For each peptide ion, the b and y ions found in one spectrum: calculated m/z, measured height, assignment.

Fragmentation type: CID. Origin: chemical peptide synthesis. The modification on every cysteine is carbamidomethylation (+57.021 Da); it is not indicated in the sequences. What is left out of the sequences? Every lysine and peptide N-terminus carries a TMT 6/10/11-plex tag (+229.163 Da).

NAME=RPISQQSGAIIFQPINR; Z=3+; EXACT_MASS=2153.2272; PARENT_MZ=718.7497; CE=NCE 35
{1655.943, 1} <b13>
{1527.885, 1} <b12>
{1380.816, 3} <b11>
{1267.732, 8} <b10>
{1215.684, 7} <y11>
{1154.648, 10} <b9>
{1128.652, 8} <y10>
{1083.611, 3} <b8>
{1071.631, 4} <y9>
{1026.589, 2} <b7>
{1000.594, 31} <y8>
{990.565, 11} <b16(2+)>
{939.557, 4} <b6>
{933.544, 12} <b15(2+)>
{887.510, 50} <y7>
{877.002, 2} <b14(2+)>
{836.462, 2} <y15(2+)>
{828.475, 41} <b13(2+)>
{811.499, 5} <b5>
{779.920, 1} <y14(2+)>
{774.426, 60} <y6>
{764.446, 11} <b12(2+)>
{736.404, 2} <y13(2+)>
{690.912, 78} <b11(2+)>
{683.440, 6} <b4>
{672.375, 5} <y12(2+)>
{634.370, 100} <b10(2+)>
{627.357, 21} <y5>
{608.346, 2} <y11(2+)>
{596.408, 2} <b3>
{577.828, 2} <b9(2+)>
{542.309, 27} <b8(2+)>
{536.319, 1} <y9(2+)>
{513.798, 9} <b7(2+)>
{500.801, 11} <y8(2+)>
{499.299, 39} <y4>
{483.324, 2} <b2>
{470.282, 9} <b6(2+)>
{406.253, 3} <b5(2+)>
{402.246, 1} <y3>
{387.716, 1} <y6(2+)>
{386.271, 5} <b1>
{342.224, 2} <b4(2+)>
{289.162, 2} <y2>

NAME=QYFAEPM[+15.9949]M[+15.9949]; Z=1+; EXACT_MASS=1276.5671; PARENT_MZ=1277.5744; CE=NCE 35
{1112.528, 6} <b7>
{965.493, 2} <b6>
{920.353, 2} <y7>
{868.440, 100} <b5>
{739.398, 17} <b4>
{668.361, 13} <b3>
{521.292, 6} <b2>
{410.141, 2} <y3>

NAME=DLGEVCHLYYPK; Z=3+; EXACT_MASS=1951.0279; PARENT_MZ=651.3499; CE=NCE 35
{1049.598, 1} <y6>
{1040.503, 3} <b7>
{912.539, 11} <y5>
{903.444, 20} <b6>
{804.426, 7} <y11(2+)>
{799.455, 51} <y4>
{788.887, 3} <b11(2+)>
{743.414, 12} <b5>
{740.361, 40} <b10(2+)>
{719.374, 2} <y9(2+)>
{658.829, 29} <b9(2+)>
{644.345, 10} <b4>
{636.392, 42} <y3>
{605.318, 5} <y7(2+)>
{577.297, 97} <b8(2+)>
{525.303, 5} <y6(2+)>
{520.755, 100} <b7(2+)>
{515.303, 1} <b3>
{473.328, 65} <y2>
{400.231, 3} <y4(2+)>
{376.276, 20} <y1>
{345.197, 2} <b1>
{318.700, 1} <y3(2+)>